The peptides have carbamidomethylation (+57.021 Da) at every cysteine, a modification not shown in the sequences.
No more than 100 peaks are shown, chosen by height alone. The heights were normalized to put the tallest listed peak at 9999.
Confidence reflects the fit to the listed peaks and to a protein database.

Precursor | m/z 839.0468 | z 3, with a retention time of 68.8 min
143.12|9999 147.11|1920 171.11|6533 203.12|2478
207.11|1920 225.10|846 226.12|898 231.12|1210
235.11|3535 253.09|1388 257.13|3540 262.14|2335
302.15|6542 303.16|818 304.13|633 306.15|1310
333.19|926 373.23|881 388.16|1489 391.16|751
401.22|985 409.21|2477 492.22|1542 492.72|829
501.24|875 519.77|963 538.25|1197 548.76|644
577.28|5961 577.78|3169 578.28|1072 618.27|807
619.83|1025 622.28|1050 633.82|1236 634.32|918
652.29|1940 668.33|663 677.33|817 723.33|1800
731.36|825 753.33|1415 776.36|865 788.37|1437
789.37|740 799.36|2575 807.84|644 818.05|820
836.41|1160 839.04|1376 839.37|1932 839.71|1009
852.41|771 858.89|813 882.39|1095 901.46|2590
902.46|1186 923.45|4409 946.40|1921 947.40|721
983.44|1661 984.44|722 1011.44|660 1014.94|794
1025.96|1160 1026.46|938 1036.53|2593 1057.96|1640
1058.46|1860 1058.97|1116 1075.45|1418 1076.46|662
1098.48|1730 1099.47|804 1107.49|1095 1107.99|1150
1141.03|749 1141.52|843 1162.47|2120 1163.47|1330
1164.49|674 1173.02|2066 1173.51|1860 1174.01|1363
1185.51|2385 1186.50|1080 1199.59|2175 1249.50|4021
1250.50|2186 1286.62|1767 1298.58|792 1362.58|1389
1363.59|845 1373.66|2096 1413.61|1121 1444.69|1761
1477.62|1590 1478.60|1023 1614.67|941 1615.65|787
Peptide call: AVMVSHYIHDLSSEM(ox)FNEFDK
Probability: 99%
Matched intensity: 70%
Precursor neutral mass: 2514.119 Da
Fragment ions: 143.12 (a2), 147.11 (y1), 171.11 (b2), 203.12 (int(VM-CO)), 225.10 (int(SH)), 231.12 (int(VM)), 253.09 (int(HD)), 262.14 (y2), 302.15 (b3), 303.16 (b3 iso1), 373.23 (a4), 388.16 (int(SHY)), 391.16 (int(FNE)), 401.22 (b4), 409.21 (y3), 501.24 (int(SHYI)), 519.77 (b9++), 538.25 (y4), 577.28 (b10++), 577.78 (b10++ iso1), 578.28 (b10++ iso2), 633.82 (b11++), 634.32 (b11++ iso1), 652.29 (y5), 668.33 (b12-H2O++), 677.33 (b12++), 776.36 (b14-H2O++), 788.37 (b7), 789.37 (b7 iso1), 799.36 (y6), 807.84 (y13++), 839.04 (p+++), 839.37 (p+++ iso1), 839.71 (p+++ iso2), 858.89 (b15++), 882.39 (y7-CH4SO), 901.46 (b8), 902.46 (b8 iso1), 946.40 (y7), 947.40 (y7 iso1), 1011.44 (y8-CH4SO), 1025.96 (y17-CH4SO++), 1026.46 (y17-CH4SO++ iso1), 1057.96 (y17++), 1058.46 (y17++ iso1), 1075.45 (y8), 1076.46 (y8 iso1), 1098.48 (y18-H2O++), 1107.49 (y18++), 1107.99 (y18++ iso1), 1162.47 (y9), 1163.47 (y9 iso1), 1164.49 (y9 iso2), 1173.02 (y19++), 1173.51 (y19++ iso1), 1174.01 (y19++ iso2), 1185.51 (y10-CH4SO), 1249.50 (y10), 1250.50 (y10 iso1), 1298.58 (y11-CH4SO), 1362.58 (y11), 1363.59 (y11 iso1), 1413.61 (y12-CH4SO), 1477.62 (y12), 1614.67 (y13)
Probably mixed in: YAASSYLSLTSSDWK (2+), giving 235.11 (b2), 306.15 (b3), 333.19 (y2), 622.28 (y5), 723.33 (y6), 836.41 (y7), 923.45 (y8), 1036.53 (y9), 1199.59 (y10), 1286.62 (y11), 1373.66 (y12), 1444.69 (y13)

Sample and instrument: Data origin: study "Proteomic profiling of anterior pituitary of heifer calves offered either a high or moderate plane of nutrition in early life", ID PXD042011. The origin of the sample is Bos taurus. The sample: material: anterior pituitary; time: 21 weeks of age. The enzyme used for digestion was trypsin. The spectra come from Q Exactive HF, and fragmentation was by HCD.